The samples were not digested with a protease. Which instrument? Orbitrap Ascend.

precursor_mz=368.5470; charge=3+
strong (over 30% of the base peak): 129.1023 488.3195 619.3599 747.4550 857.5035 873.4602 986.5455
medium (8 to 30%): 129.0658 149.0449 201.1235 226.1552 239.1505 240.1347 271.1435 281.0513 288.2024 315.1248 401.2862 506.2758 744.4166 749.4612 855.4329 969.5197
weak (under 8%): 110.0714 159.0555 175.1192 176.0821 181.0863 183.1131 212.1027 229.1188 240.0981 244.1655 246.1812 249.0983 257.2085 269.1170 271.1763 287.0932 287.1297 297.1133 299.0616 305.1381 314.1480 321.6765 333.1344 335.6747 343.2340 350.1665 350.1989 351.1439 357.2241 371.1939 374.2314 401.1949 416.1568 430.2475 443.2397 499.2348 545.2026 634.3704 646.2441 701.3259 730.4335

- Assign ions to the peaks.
  y2 288.2024, y3 401.2862, y4 488.3195, y5 619.3599, y6 747.4550, y6 2+ 374.2314, b2 229.1188, y2-NH3 271.1763, y6-NH3 730.4335, y7-H2O 857.5035, y8-H2O 986.5455, a2 201.1235, SIR internal 357.2241

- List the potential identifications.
  VEQKMSIRI
Certainty: confident, 99%
Also possible: nothing close

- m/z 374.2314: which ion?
  The ion y6 2+ accounts for m/z 374.2314: the last 6 residues (KMSIRI), charge 2+.

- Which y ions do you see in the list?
  y2, y3, y4, y5 and y6.

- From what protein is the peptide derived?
  Calcineurin B homologous protein 2 (CHP2, O43745), residues 186 to 194.